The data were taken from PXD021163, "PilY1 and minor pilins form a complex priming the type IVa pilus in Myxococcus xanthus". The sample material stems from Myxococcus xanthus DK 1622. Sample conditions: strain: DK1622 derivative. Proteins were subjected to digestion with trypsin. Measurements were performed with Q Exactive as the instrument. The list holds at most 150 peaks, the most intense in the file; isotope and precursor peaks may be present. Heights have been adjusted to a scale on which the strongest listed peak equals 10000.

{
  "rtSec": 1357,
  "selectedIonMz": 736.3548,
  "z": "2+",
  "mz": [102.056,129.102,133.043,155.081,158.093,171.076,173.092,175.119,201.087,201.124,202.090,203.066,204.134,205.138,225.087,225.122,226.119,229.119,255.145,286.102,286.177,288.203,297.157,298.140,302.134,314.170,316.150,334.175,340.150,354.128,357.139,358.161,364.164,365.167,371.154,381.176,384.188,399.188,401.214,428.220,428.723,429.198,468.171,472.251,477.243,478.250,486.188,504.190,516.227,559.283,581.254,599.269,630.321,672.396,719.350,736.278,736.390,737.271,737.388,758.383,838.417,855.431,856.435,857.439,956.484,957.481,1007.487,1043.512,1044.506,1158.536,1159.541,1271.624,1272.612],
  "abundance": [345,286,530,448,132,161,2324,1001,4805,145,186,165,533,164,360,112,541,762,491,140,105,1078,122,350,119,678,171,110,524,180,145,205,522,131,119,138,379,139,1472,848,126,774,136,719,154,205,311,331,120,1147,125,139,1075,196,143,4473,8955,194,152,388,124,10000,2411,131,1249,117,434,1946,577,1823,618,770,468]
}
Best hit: AELDSTPQASAPER
Match confidence: secure
Mods: none
Molecular formula: C60H98N18O25
Calculated mass: 1470.6951 Da
Share of listed intensity explained: 64%
Cleavages seen: 11 of 13
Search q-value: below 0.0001
Protein: histidine kinase (MXAN_7206, Q1CWA4)
Protein positions: 1143-1156
Peak assignments:
855.431 y8
201.087 b2
856.435 y8+i
173.092 a2
1043.512 y10
1158.536 y11
401.214 y3
956.484 y9
559.283 y5
630.321 y6
175.119 y1
428.220 y8(2+)
429.198 b4
1271.624 y12
229.119 internal LD
472.251 y4
314.170 b3
1159.541 y11+i
1044.506 y10+i
226.119 internal PQ
340.150 internal ELD-H2O
758.383 y7
384.188 y3-NH3
298.140 internal APE
102.056 immonium E
358.161 internal ELD
202.090 b2+i
316.150 internal LDS
203.066 internal DS
201.124 internal LD-CO
599.269 b6-H2O
158.093 y1-NH3
857.439 y8+2i
428.723 y8(2+)+i
297.157 internal PQA
516.227 b5
957.481 y9+i
286.177 a3